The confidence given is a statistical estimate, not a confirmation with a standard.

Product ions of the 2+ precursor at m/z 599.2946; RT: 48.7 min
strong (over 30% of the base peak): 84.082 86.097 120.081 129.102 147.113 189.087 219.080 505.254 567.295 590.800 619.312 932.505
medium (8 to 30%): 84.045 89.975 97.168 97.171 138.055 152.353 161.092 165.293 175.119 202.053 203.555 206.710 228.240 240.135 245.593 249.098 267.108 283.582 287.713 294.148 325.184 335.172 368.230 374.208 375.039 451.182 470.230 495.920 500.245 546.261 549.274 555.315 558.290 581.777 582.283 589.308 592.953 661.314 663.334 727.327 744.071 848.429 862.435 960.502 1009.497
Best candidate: TSFDKPEVM(+15.99)K (almost certain, 99%)
Mods: oxidation on M9 | Bonds covered: 6 of 9 | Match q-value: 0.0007 | Taxon: Drosophila melanogaster | Precursor neutral mass: 1196.575 Da
Marked peaks: 129.10 = y1-H2O | 567.30 = prec-CH4SO²⁺ | 120.08 = imm. F | 147.11 = y1 | 84.08 = imm. K-NH3 | 505.25 = y8²⁺ | 619.31 = y5 | 189.09 = b2 | 555.32 = y5-CH4SO | 161.09 = a2 | 294.15 = y2 | 1009.50 = y8 | 862.44 = y7 | 451.18 = b4 | 84.05 = imm. E-H2O | 374.21 = y6²⁺

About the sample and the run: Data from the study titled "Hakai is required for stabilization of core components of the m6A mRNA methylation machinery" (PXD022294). Organism: Drosophila melanogaster. Proteolysis was carried out with trypsin. Measured on Q Exactive Plus (HCD).